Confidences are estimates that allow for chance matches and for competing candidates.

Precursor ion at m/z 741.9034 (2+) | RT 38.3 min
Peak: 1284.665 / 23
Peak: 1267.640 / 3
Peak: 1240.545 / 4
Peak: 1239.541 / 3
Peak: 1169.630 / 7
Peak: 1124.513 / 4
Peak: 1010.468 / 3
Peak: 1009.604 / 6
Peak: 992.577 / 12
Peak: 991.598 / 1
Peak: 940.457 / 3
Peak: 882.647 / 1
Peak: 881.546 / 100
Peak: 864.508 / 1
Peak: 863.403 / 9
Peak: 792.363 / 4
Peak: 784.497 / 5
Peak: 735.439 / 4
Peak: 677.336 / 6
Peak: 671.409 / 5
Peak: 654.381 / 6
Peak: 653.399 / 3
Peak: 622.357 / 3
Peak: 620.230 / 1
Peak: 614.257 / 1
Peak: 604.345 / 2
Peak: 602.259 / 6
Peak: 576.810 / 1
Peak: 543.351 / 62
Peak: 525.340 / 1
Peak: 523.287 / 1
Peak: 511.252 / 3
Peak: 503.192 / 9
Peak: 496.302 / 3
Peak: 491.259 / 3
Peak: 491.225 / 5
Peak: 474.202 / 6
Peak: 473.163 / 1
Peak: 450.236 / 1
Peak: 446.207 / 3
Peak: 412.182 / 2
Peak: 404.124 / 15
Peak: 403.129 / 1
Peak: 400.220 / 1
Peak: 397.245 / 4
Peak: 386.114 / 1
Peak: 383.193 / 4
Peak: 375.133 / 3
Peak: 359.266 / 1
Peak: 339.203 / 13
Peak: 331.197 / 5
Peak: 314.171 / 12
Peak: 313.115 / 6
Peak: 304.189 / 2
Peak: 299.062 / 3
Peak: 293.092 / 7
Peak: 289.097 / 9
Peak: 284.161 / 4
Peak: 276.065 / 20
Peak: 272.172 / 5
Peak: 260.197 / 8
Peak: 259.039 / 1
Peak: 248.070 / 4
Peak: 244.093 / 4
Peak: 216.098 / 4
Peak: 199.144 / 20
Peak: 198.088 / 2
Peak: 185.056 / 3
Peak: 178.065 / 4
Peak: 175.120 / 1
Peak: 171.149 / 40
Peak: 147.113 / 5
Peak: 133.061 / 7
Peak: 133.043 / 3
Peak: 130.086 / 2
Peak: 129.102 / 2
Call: VVDC(+57.02)QPLQPSVLK (secure)
Modified residues: carbamidomethylation on C4
Monoisotopic mass: 1481.7912 Da
Bond coverage: 10 of 12
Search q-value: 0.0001
Order not shown by the fragments: P9-S10
Fragment ions:
mz,ion
129.102,y1-H2O
130.086,y1-NH3
133.043,imm. C(cam)
147.113,y1
171.149,a2
199.144,b2
248.070,int. DC(+57.02)-CO
260.197,y2
276.065,int. DC(+57.02)
284.161,int. PSV
289.097,int. C(+57.02)Q
314.171,b3
339.203,int. QPL
359.266,y3
375.133,int. VDC(+57.02)
397.245,int. PSVL
404.124,int. DC(+57.02)Q
446.207,a4
474.202,b4
496.302,y9-H2O++
503.192,int. VDC(+57.02)Q
523.287,int. PLQPS
525.340,y5-H2O
543.351,y5
576.810,y10-NH3++
602.259,b5
622.357,int. PLQPSV
653.399,y6-H2O
654.381,y6-NH3
671.409,y6
784.497,y7
881.546,y8
940.457,b8
991.598,y9-H2O
992.577,y9-NH3
1009.604,y9
1169.630,y10
1267.640,y11-NH3
1284.665,y11

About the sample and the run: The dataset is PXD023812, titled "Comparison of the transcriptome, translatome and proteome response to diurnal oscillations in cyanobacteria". Sample organism: Synechocystis sp. PCC 6803 substr. GT-I. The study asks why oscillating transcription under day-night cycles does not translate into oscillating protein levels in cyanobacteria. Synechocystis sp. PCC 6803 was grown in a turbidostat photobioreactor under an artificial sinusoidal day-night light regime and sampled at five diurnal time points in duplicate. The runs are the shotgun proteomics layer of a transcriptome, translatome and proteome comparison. Conditions of this sample: strain: PCC 6803 substrain GT-I; material: cells; medium: BG-11; setting: turbidostat photobioreactor, artificial day-night light regime, 7% CO2. Digest: trypsin. The measurements used Q Exactive HF as the mass spectrometer and HCD for fragmentation.